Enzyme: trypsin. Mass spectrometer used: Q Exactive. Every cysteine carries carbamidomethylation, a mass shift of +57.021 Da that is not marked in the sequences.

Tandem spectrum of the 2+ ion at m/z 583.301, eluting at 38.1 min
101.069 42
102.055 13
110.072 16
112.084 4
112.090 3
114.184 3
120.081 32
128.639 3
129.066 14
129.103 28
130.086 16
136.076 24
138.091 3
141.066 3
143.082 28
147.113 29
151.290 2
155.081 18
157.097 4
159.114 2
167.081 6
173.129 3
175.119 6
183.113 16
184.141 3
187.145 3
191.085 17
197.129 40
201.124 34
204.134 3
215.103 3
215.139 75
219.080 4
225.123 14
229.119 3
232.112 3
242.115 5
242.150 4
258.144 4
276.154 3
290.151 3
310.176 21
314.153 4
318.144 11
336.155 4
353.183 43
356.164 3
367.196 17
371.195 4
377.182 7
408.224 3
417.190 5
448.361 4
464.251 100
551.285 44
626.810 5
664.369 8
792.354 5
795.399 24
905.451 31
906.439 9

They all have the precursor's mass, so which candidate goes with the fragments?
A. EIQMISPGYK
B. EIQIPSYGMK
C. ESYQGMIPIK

EIQMISPGYK (A). The counts of b and y ions that match are 8 for A, 3 for B and 1 for C.

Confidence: secure
Assigned peaks:
mz,ion
101.069,immonium Q
102.055,a1
129.103,y1-H2O
130.086,y1-NH3
136.076,immonium Y
147.113,y1
155.081,internal-PG
173.129,internal-IS-CO
183.113,internal-IS-H2O
201.124,internal-IS
215.139,a2
225.123,b2-H2O
242.115,internal-SPG
242.150,internal-IQ
310.176,y2
318.144,internal-PGY
353.183,b3-H2O
367.196,y3
371.195,b3
464.251,y4
551.285,y5
664.369,y6
795.399,y7
905.451,y8-H2O
906.439,y8-NH3